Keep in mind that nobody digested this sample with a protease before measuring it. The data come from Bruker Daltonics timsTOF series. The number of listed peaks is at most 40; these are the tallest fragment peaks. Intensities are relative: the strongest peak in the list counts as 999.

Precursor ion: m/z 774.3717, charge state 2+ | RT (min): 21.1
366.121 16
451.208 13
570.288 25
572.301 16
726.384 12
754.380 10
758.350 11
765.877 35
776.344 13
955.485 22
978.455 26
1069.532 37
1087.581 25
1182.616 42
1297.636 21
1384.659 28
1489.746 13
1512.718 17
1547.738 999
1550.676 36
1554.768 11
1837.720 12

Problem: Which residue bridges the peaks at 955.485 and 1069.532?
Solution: The match is asparagine (N): gap 114.047, residue mass 114.043.

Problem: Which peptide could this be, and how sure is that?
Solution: YSDLNTQRPYYK
Chance of being right: 99%

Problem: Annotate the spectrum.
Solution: 366.121 b3, 570.288 y4, 726.384 y5, 955.485 y7, 978.455 b8, 1069.532 y8, 1182.616 y9, 1297.636 y10, 1384.659 y11, 1547.738 parent

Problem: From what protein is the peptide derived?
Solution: TYRO protein tyrosine kinase-binding protein (TYROBP, O43914), residues 102 to 113.

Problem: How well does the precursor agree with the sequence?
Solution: The theoretical m/z is 774.3781, which gives an error of -8.2 ppm.

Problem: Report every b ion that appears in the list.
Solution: b3 and b8.

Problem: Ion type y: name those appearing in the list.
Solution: y4, y5, y7, y8, y9, y10 and y11.